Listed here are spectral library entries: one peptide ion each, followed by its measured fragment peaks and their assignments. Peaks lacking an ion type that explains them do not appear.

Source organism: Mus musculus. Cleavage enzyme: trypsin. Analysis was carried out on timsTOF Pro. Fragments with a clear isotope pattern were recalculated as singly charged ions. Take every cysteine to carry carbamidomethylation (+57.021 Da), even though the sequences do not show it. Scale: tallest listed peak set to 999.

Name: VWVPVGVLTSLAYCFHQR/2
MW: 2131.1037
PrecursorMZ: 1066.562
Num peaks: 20
235.109 23 internal AY
286.155 128 b(2)
348.190 84 internal LAY
353.217 27 internal VPVG
385.223 93 b(3)
482.277 19 b(4)
587.304 33 y(4)
737.434 54 b(7)
747.334 40 y(5)
850.514 43 b(8)
910.395 83 y(6)
981.436 86 y(7)
1094.522 25 y(8)
1181.554 20 y(9)
1282.588 42 y(10)
1395.685 48 y(11)
1551.761 30 y(13)
1747.891 863 y(15)
1846.964 212 y(16)
2132.107 999 parent
Conf.: 99%

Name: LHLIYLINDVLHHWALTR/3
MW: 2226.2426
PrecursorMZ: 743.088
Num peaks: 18
251.150 132 b(2)
364.233 115 b(3)
390.238 60 internal LIY
460.286 56 y(4)
477.320 57 b(4)
646.367 105 y(5)
753.465 43 b(6)
783.423 138 y(6)
866.555 44 b(7)
875.974 179 y(14)^2+
920.487 46 y(7)
1033.575 60 y(8)
1132.632 46 y(9)
1587.871 191 y(13)
1864.019 492 y(15)
1977.101 642 y(16)
2114.152 228 y(17)
2227.239 999 parent
Conf.: 99%